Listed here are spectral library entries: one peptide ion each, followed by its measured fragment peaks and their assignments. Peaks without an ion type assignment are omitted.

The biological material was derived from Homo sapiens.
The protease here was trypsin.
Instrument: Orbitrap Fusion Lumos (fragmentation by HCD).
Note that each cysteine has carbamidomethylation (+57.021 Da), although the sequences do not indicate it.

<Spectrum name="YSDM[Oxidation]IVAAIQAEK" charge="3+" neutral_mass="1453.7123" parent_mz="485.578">
<msms>
  <ion mz="101.071" intensity="119" annotation="imm(Q)"/>
  <ion mz="129.102" intensity="172" annotation="y1-H2O"/>
  <ion mz="130.086" intensity="104" annotation="y1-NH3"/>
  <ion mz="136.076" intensity="688" annotation="imm(Y)"/>
  <ion mz="143.081" intensity="154" annotation="int. AA"/>
  <ion mz="147.113" intensity="224" annotation="y1"/>
  <ion mz="242.150" intensity="158" annotation="int. IQ"/>
  <ion mz="258.145" intensity="119" annotation="y2-H2O"/>
  <ion mz="263.070" intensity="139" annotation="int. DM[Oxidation]"/>
  <ion mz="276.156" intensity="144" annotation="y2"/>
  <ion mz="313.187" intensity="102" annotation="int. AIQ"/>
  <ion mz="329.148" intensity="127" annotation="int. QAE"/>
  <ion mz="347.193" intensity="286" annotation="y3"/>
  <ion mz="350.102" intensity="142" annotation="int. SDM[Oxidation]"/>
  <ion mz="366.130" intensity="196" annotation="b3"/>
  <ion mz="457.241" intensity="159" annotation="y4-H2O"/>
  <ion mz="458.225" intensity="232" annotation="y4-NH3"/>
  <ion mz="463.186" intensity="106" annotation="int. SDM[Oxidation]I"/>
  <ion mz="475.251" intensity="307" annotation="y4"/>
  <ion mz="513.165" intensity="551" annotation="b4"/>
  <ion mz="562.252" intensity="184" annotation="b5-CH4SO"/>
  <ion mz="588.336" intensity="357" annotation="y5"/>
  <ion mz="598.255" intensity="363" annotation="a5"/>
  <ion mz="626.249" intensity="382" annotation="b5"/>
  <ion mz="659.372" intensity="431" annotation="y6"/>
  <ion mz="730.410" intensity="999" annotation="y7"/>
</msms>
</Spectrum>
Conf.: very high